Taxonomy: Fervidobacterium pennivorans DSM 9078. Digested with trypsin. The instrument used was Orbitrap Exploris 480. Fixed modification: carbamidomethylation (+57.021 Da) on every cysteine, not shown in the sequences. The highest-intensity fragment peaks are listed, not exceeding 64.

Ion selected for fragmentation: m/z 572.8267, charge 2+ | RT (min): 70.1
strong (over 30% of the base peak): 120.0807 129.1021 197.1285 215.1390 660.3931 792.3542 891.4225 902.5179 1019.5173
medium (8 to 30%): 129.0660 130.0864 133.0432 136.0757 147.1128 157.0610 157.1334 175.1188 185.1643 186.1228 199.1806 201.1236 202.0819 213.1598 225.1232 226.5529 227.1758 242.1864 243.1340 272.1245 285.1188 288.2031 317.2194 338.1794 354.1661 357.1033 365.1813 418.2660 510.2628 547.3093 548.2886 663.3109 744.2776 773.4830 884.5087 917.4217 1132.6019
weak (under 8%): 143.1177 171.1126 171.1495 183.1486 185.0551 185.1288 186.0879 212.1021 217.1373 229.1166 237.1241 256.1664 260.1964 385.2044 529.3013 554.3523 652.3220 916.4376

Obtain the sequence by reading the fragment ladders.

Since the precursor at m/z 572.8267 has charge 2+, its neutral mass is 1143.639 Da.

Reading from the C-terminal end, the y series starts at water plus a proton (19.018):
y1 147.1128: +128.0950 = K
y2 260.1964: +113.0836 = L/I
y3 317.2194: +57.0230 = G
y4 418.2660: +101.0466 = T
y5 547.3093: +129.0433 = E
y6 660.3931: +113.0838 = L/I
y7 773.4830: +113.0899 = L/I
y8 902.5179: +129.0349 = E
Mass difference, last y ion to MH+: 242.13 = maybe E + L/I, or K + N; order not shown

The steps fix (242.13 Da)ELLETGLK, where a mass stands for residues that they leave open. Each L may be isoleucine.

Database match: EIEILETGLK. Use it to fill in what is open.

EI accounts for the 242.13 gap (calc. 242.127).
Whole peptide: calculated 1143.639 Da, measured 1143.639.

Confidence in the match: very high
Ion assignments: 147.11 (y1) | 260.20 (y2) | 317.22 (y3) | 418.27 (y4) | 547.31 (y5) | 660.39 (y6) | 773.48 (y7) | 902.52 (y8) | 243.13 (b2) | 129.10 (y1-H2O) | 130.09 (y1-NH3) | 242.19 (y2-H2O) | 529.30 (y5-H2O) | 884.51 (y8-H2O) | 225.12 (b2-H2O) | 354.17 (b3-H2O) | 215.14 (a2)